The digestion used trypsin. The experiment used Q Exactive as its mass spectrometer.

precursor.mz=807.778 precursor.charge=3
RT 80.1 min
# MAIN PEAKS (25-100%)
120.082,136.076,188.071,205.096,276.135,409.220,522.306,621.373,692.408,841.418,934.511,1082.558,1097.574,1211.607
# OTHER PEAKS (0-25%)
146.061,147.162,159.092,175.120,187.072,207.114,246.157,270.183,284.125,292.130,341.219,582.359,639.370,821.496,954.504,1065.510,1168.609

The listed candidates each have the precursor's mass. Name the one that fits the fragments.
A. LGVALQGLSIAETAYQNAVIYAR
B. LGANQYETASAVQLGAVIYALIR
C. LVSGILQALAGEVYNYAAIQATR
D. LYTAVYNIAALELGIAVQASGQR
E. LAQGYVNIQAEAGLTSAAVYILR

A; LGVALQGLSIAETAYQNAVIYAR.

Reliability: near certain
Assignments: 175.120: y1; 246.157: y2; 409.220: y3; 522.306: y4; 621.373: y5; 692.408: y6; 934.511: y8; 1097.574: y9; 1168.609: y10; 270.183: b3; 341.219: b4; 582.359: b6; 821.496: b9-H2O; 292.130: internal YQ; 136.076: Y immonium
Looks chimeric with: GLSFEQLSDIFGFR (2+, m/z 808.41): 841.418: y7; 954.504: y8; 1082.558: y9; 1211.607: y10